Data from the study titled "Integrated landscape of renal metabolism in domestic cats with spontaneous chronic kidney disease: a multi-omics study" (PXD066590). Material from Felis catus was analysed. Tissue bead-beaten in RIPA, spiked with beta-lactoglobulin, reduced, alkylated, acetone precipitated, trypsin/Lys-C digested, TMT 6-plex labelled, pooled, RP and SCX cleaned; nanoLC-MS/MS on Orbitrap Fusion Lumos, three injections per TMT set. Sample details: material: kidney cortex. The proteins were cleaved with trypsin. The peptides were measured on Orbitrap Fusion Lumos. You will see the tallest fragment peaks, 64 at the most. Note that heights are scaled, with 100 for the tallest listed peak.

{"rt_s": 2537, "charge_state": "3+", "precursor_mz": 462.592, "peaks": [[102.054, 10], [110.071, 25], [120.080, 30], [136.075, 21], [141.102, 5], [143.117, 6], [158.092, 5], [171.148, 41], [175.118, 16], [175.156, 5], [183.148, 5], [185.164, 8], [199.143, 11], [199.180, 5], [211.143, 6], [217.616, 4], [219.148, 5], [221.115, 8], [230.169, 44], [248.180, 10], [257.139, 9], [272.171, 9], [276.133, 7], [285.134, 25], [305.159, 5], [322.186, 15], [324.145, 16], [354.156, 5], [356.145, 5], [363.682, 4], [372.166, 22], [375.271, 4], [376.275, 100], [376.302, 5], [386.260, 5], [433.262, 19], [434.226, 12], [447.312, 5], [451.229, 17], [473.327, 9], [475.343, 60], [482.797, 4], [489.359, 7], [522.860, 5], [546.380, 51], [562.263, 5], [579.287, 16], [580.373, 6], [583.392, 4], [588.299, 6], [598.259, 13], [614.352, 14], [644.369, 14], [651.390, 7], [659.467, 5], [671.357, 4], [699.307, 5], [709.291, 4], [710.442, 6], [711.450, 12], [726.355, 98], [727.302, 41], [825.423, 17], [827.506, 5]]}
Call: HFSPEEIAVK[+229.1629]
Conf.: 0.99
Calculated monoisotopic mass: 1384.7554 Da; Intensity explained: 47%; Protein match: SHSP domain-containing protein (HSPB6, A0ABI7X2P6); Neutral mass: 1384.754 Da; Stretches of unproven order: H1-F2, P4-E5
Assigned peaks: 102.054 (immonium E), 110.071 (immonium H), 120.080 (immonium F), 230.169 (intact tag), 257.139 (a2), 285.134 (b2), 354.156 (b3-H2O), 356.145 (internal PEE), 372.166 (b3), 376.275 (y1), 475.343 (y2), 546.380 (y3), 598.259 (b5), 659.467 (y4), 699.307 (a6), 709.291 (b6-H2O), 727.302 (b6)